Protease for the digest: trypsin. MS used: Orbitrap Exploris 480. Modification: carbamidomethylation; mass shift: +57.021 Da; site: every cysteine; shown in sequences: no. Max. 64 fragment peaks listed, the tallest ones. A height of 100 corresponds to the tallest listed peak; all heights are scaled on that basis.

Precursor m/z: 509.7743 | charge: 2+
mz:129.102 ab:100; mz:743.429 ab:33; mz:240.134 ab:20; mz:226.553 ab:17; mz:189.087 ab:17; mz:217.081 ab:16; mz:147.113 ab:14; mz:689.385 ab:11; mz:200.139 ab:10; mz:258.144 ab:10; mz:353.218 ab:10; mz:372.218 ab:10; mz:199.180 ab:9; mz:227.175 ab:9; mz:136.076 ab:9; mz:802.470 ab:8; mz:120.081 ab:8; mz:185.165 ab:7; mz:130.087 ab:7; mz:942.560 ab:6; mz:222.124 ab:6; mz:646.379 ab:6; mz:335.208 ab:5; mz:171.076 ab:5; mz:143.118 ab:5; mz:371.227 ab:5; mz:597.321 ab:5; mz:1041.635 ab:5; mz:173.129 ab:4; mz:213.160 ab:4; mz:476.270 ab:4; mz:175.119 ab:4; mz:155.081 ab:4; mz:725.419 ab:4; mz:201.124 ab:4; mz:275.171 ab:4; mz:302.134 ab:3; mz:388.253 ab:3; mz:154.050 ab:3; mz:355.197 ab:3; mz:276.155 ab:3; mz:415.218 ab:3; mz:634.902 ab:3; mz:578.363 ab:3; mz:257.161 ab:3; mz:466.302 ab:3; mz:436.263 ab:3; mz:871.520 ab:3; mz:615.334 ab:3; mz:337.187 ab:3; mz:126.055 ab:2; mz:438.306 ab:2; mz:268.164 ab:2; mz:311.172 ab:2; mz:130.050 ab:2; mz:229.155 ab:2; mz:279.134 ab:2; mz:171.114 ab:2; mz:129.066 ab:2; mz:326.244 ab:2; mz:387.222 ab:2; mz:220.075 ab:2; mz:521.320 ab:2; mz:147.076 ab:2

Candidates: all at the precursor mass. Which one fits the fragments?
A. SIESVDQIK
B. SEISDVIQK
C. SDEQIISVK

Answer: B
Matched b and y ions by option: 4 for A, 6 for B and 1 for C.

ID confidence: 99%
Fragment assignments:
147.113  y1
275.171  y2
388.253  y3
689.385  y6
802.470  y7
217.081  b2
129.102  y1-H2O
130.087  y1-NH3
257.161  y2-H2O
258.144  y2-NH3
371.227  y3-NH3
189.087  a2